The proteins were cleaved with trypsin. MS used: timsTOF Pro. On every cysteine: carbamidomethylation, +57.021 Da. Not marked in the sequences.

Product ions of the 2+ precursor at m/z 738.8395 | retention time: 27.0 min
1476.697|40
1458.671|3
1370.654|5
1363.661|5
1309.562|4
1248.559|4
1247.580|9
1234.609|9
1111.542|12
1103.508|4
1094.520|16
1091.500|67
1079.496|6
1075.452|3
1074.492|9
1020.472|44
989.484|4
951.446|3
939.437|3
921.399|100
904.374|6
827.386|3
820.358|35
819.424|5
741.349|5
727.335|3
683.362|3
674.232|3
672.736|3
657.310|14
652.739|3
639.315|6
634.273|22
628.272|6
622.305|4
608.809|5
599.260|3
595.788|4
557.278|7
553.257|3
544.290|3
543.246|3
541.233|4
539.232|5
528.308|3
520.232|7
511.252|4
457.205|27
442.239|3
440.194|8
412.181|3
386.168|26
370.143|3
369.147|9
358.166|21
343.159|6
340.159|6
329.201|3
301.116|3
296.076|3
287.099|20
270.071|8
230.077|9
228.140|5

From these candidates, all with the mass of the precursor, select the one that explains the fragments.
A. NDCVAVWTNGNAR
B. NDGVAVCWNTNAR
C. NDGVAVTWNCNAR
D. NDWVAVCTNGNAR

It is C, NDGVAVTWNCNAR.

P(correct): 99%
Fragment assignments: 520.23 = y4; 634.27 = y5; 820.36 = y6; 921.40 = y7; 1020.47 = y8; 1091.50 = y9; 595.79 = y10++; 1247.58 = y11; 230.08 = b2; 287.10 = b3; 386.17 = b4; 457.21 = b5; 657.31 = b7; 904.37 = y7-NH3; 1074.49 = y9-NH3; 270.07 = b3-NH3; 369.15 = b4-NH3; 639.32 = b7-H2O; 939.44 = b9-H2O; 343.16 = internal DGVA